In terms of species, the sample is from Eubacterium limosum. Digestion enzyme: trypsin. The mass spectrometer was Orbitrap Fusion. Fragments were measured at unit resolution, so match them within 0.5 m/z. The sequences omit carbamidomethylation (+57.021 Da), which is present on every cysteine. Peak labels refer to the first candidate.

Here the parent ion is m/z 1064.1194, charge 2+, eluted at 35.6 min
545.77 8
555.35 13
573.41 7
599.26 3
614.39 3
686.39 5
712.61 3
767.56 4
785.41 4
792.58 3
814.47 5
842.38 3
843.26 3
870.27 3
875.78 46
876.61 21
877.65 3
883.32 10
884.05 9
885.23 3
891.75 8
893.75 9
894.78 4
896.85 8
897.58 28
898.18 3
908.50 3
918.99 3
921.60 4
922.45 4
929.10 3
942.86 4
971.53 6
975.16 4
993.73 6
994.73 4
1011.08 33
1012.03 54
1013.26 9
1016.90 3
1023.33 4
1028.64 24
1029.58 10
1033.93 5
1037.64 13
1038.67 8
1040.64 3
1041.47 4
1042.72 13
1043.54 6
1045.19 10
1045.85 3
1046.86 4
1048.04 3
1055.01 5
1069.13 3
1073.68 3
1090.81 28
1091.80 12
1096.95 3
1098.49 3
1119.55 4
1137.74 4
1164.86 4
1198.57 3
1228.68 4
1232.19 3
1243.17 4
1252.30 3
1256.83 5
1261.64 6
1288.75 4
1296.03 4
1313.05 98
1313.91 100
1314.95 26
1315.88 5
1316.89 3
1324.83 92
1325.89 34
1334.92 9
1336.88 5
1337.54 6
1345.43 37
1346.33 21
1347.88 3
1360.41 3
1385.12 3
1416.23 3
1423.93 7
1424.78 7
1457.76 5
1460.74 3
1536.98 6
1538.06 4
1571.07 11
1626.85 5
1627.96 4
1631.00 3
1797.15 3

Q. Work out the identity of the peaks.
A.
y10²⁺: 545.77
b6-H2O: 573.41
b7-H2O: 686.39
b8-H2O: 785.41
y16-H2O²⁺: 884.05
y8: 896.85
y9: 993.73
y9 isotope: 994.73
b10: 1037.64
b10 isotope: 1038.67
y10-NH3: 1073.68
y10: 1090.81
y10 isotope: 1091.80
y12: 1324.83
y12 isotope: 1325.89
y13: 1423.93
y13 isotope: 1424.78
y14: 1536.98
y14 isotope: 1538.06
b15: 1571.07
b17: 1797.15

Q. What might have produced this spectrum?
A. SVVGTFIVPHPPIILPEVGR (prob. 99%)

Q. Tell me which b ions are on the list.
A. b10, b15 and b17.